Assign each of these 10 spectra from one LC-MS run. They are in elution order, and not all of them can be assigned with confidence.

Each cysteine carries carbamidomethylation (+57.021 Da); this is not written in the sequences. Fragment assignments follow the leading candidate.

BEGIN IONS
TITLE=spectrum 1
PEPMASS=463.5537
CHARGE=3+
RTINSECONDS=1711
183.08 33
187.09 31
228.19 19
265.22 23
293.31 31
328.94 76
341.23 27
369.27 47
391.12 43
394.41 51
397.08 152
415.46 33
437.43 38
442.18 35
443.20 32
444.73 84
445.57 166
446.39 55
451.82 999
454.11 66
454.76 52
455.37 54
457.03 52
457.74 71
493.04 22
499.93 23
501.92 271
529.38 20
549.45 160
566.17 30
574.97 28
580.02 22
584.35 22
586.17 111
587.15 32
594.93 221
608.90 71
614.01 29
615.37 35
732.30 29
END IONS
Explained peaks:
  451.82 b9²⁺
  501.92 y9²⁺
  594.93 y11²⁺
  397.08 y11³⁺
  586.17 y11-H2O²⁺ or y11-NH3²⁺
  444.73 y8²⁺
  394.41 y7²⁺
  183.08 b2-H2O
Call: EAGENTTLSHAMK
Match confidence: 90%
Could also be: n/a
Matched intensity: 57%
Cleavages seen: 5 of 12
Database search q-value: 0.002

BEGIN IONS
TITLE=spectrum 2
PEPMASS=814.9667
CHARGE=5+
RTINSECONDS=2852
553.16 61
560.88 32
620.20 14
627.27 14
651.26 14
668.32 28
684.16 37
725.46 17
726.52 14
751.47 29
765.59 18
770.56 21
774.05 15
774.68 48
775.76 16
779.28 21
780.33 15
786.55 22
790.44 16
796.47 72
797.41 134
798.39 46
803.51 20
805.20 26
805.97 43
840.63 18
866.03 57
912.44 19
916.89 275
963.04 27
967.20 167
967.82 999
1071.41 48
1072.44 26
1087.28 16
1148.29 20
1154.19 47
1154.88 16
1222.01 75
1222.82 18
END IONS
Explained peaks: nothing assigned
Call: no confident match

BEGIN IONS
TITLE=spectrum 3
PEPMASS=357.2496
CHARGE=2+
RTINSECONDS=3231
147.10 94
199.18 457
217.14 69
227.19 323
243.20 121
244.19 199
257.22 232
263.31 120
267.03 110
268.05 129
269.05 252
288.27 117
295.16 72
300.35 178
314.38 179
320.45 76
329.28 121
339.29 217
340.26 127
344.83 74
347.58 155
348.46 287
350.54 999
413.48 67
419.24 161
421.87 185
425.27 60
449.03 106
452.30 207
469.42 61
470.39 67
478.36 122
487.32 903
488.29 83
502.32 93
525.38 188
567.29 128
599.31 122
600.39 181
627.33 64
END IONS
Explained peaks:
  487.32 y5
  199.18 a2
  227.19 b2
  348.46 p-H2O²⁺
  244.19 y5²⁺
  600.39 y6
  567.29 b6
  340.26 b3
  147.10 y1
  488.29 y5+i
  470.39 y5-NH3
Call: LILGIGK
Match confidence: 35%
Could also be: n/a

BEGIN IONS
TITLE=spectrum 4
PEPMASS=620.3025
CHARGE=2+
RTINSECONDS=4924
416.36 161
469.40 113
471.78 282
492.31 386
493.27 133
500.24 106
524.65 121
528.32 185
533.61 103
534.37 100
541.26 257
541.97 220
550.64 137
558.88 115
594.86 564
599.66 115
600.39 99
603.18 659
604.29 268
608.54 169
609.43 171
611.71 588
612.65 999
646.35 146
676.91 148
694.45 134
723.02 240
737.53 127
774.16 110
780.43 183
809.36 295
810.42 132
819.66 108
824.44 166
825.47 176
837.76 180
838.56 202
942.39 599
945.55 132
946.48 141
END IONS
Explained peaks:
  611.71 p-H2O²⁺
  809.36 y7
  528.32 b4-H2O
  824.44 b6
  416.36 y4
  694.45 y6
  810.42 y7+i
  469.40 y8²⁺
Call: (+42.01)-MEKDYDVLGK
Match confidence: 55%
Could also be: n/a

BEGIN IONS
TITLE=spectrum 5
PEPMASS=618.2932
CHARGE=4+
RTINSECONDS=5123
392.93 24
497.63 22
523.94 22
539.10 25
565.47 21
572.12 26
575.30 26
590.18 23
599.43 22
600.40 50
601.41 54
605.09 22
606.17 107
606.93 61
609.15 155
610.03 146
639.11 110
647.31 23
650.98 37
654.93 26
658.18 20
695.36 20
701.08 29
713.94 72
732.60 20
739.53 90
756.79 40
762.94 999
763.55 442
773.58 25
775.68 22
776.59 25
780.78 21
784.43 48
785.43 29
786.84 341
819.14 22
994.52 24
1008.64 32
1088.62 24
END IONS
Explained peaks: nothing assigned
Call: no confident match

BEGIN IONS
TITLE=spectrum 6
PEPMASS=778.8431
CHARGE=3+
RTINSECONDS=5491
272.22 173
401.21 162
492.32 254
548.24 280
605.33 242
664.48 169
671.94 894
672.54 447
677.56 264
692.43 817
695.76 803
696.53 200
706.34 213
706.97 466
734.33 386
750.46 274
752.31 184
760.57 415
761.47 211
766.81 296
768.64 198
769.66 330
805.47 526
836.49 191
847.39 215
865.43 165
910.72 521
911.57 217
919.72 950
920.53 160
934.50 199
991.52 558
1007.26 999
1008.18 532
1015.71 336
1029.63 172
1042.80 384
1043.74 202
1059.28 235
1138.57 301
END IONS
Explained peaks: nothing assigned
Call: unassigned

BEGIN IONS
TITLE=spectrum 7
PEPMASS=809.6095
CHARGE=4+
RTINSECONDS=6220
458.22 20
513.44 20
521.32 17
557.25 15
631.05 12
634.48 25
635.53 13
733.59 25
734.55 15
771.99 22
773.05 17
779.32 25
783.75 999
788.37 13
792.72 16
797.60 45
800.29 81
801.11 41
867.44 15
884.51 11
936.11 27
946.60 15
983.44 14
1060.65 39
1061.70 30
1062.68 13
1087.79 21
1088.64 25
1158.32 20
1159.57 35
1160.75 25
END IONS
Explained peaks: nothing assigned
Call: unassigned

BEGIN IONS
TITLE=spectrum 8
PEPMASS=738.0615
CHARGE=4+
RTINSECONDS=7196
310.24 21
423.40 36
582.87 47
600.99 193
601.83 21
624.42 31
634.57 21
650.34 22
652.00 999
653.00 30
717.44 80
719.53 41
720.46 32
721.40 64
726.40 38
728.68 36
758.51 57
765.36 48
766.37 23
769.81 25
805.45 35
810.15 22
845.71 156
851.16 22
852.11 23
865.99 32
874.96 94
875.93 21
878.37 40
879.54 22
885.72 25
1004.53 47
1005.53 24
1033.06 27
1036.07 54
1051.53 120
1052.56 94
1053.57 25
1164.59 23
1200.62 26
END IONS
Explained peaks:
  600.99 y10²⁺
  874.96 b14²⁺
  717.44 b12²⁺
  758.51 y12²⁺
  1036.07 b17²⁺
  765.36 y6
  878.37 y7
  1200.62 y10
  766.37 y6+i
  879.54 y7+i
  650.34 y5
  310.24 y2
Call: KPDDWDDEMDGEWEPPQIDNPEYK via the M+1 peak
Match confidence: 90%
Could also be: n/a
Matched intensity: 24%
Cleavages seen: 6 of 23

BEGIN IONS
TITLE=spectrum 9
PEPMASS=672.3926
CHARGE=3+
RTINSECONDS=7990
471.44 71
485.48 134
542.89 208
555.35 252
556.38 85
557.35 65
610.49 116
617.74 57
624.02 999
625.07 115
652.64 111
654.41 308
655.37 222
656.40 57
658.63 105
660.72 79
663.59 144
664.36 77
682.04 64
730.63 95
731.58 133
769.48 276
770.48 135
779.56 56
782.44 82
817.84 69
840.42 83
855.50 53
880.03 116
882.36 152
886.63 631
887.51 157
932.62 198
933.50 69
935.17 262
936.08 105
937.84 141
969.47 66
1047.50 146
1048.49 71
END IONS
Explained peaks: nothing assigned
Call: none found

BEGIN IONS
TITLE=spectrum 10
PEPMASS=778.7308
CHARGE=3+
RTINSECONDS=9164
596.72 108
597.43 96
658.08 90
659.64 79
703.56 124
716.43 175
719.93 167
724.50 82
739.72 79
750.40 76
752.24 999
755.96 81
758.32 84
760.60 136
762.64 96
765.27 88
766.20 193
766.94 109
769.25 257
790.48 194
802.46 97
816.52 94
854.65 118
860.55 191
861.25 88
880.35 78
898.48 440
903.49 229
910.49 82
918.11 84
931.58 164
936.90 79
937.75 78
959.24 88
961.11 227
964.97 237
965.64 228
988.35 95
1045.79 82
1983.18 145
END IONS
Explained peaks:
  903.49 y9
  790.48 y8
  716.43 b12²⁺
  703.56 y7
  816.52 b14²⁺
  861.25 b7
  659.64 b11²⁺
  936.90 b17²⁺
  880.35 b16²⁺
Call: EFNDLKNDEVNIISGALDLSK
Match confidence: 90%
Could also be: n/a
Matched intensity: 18%
Cleavages seen: 7 of 20
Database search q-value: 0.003

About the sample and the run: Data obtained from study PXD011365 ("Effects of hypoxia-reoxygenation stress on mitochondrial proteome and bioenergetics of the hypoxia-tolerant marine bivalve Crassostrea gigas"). The sample under study is from Magallana gigas. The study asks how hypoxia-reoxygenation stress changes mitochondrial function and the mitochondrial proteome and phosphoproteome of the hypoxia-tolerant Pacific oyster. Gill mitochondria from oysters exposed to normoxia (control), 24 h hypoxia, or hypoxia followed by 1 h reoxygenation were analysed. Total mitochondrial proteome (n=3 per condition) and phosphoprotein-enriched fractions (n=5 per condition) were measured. Experimental condition: material: gill mitochondria; extract: phosphoprotein-enriched mitochondrial proteins. enzyme=trypsin. Tandem mass spectra were obtained by CID. Fragment masses are of low resolution, good to about 0.5 m/z.